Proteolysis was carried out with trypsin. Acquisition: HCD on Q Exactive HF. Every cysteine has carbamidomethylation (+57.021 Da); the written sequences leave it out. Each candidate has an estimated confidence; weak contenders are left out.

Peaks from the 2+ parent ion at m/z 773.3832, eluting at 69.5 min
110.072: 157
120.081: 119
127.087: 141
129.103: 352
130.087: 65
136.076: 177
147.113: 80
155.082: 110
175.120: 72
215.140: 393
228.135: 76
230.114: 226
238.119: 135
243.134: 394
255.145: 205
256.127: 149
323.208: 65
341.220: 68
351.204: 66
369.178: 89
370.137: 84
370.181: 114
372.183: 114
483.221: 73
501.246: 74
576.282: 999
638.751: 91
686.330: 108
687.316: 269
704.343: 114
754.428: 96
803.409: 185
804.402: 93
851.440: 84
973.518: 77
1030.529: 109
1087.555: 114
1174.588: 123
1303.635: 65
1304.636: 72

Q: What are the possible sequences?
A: LEESGGGLVQPGGSMK 85%; IEESGGGLVQPGGSMK 10%
These differ only by I and L, which have the same mass.

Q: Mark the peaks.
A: 147.113 (y1), 576.282 (y6), 704.343 (y7), 803.409 (y8), 973.518 (y10), 1030.529 (y11), 1087.555 (y12), 1174.588 (y13), 1303.635 (y14), 243.134 (b2), 372.183 (b3), 129.103 (y1-H2O), 130.087 (y1-NH3), 686.330 (y7-H2O), 687.316 (y7-NH3), 215.140 (a2), 127.087 (PG-CO internal), 155.082 (PG internal), 228.135 (VQ internal), 341.220 (LVQ internal), 1304.636 (y14 isotope)